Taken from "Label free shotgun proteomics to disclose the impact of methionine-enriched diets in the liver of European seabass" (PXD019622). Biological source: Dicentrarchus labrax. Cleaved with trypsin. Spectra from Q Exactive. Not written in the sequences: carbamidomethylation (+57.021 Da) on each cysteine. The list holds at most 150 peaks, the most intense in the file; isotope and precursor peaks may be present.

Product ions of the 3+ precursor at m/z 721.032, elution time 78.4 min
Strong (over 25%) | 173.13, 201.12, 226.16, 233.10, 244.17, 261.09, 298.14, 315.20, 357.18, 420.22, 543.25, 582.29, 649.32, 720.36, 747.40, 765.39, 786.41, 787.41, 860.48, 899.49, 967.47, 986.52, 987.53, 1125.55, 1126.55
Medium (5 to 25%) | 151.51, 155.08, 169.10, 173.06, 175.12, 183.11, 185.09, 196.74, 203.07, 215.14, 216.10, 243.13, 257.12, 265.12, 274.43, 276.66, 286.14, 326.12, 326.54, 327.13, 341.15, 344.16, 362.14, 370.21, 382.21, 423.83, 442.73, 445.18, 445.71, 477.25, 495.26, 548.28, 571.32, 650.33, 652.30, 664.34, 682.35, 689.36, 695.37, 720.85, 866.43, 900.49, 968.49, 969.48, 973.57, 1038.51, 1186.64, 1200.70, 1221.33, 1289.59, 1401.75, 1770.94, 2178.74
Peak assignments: 216.10: internal GSA, 226.16: y2-H2O, 233.10: a2, 244.17: y2, 261.09: b2, 286.14: internal TPS, 315.20: y3, 344.16: internal SQQ, 362.14: b3, 445.18: b4-H2O, 571.32: y5, 664.34: y13-NH3²⁺, 682.35: y6-NH3, 786.41: y7, 787.41: y7 M+1, 899.49: y8, 900.49: y8 M+1, 986.52: y9, 987.53: y9 M+1, 1186.64: y11, 1401.75: y14
Match: METTPSLGSASISISQQQAPK - near certain, 99%
Matched intensity: 38% | Protein match: LIM domain containing preferred translocation partner in lipoma (lpp, A0A8C4HKB3) | Measured neutral mass: 2160.074 Da